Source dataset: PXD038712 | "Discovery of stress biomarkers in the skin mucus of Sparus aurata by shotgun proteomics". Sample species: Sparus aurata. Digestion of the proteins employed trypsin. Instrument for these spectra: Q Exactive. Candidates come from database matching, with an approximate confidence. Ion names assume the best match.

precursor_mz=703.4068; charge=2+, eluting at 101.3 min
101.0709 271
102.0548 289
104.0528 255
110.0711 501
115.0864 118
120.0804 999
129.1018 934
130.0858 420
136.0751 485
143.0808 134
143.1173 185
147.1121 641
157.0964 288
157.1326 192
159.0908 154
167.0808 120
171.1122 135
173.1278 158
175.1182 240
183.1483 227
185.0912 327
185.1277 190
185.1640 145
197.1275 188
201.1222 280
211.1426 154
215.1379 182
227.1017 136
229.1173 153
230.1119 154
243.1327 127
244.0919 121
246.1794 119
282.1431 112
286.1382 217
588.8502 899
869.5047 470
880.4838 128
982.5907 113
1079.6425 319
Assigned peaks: 147.1121 y1, 246.1794 y2, 869.5047 y8, 982.5907 y9, 1079.6425 y10, 588.8502 y11^2, 143.0808 b2, 230.1119 b3, 129.1018 y1-18, 130.0858 y1-17, 115.0864 a2, 282.1431 int SPP
Top candidate: AASPPLPDNILAVK (99%)
PTMs: none
Chemical formula: C64H108N16O19
Error: +1.0 ppm
Matched intensity: 39%
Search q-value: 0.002
From protein: Zinc-binding protein A33-like (LOC115583968, A0A671XVR5)
Location: 388-401
Protein's organism: Sparus aurata
Precursor neutral mass: 1404.799 Da